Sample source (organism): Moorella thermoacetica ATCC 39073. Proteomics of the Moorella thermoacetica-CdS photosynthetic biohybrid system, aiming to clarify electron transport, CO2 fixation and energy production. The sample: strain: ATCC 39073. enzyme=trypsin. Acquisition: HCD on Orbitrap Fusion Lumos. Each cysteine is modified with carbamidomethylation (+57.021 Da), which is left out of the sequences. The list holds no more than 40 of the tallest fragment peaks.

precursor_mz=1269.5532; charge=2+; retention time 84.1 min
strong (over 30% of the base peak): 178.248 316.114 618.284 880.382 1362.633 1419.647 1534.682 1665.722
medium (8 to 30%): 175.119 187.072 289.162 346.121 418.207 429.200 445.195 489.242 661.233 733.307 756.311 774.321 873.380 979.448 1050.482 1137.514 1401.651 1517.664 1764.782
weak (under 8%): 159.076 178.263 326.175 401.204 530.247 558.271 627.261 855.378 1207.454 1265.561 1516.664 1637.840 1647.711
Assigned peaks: 175.119 is y1+; 289.162 is y2+; 418.207 is y3+; 489.242 is y4+; 618.284 is y5+; 733.307 is y6+; 880.382 is y7+; 979.448 is y8+; 1050.482 is y9+; 1137.514 is y10+; 1265.561 is y11+; 1362.633 is y12+; 1419.647 is y13+; 1534.682 is y14+; 1665.722 is y15+; 1764.782 is y16+; 187.072 is b2+; 316.114 is b3+; 429.200 is b4+; 530.247 is b5+; 774.321 is b7+; 873.380 is b8+; 1401.651 is y13-H2O+; 1516.664 is y14-H2O+; 1517.664 is y14-NH3+; 1647.711 is y15-H2O+; 627.261 is b6-H2O+; 756.311 is b7-H2O+; 855.378 is b8-H2O+; 159.076 is a2+; 401.204 is a4+; 445.195 is internal TDEV
Suggested sequence: GEEITDEVMDGPQSAVFDEAENR (confidence 99%)
Modified residues: none
Formula: C104H160N28O44S
Calculated mass: 2537.0864 Da
Error: +2.1 ppm
Backbone bonds with an ion: 20 of 22
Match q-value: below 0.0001
Protein: Ornithine carbamoyltransferase (Moth_2286, Q2RG66)
Location: 279-301
Species: Moorella thermoacetica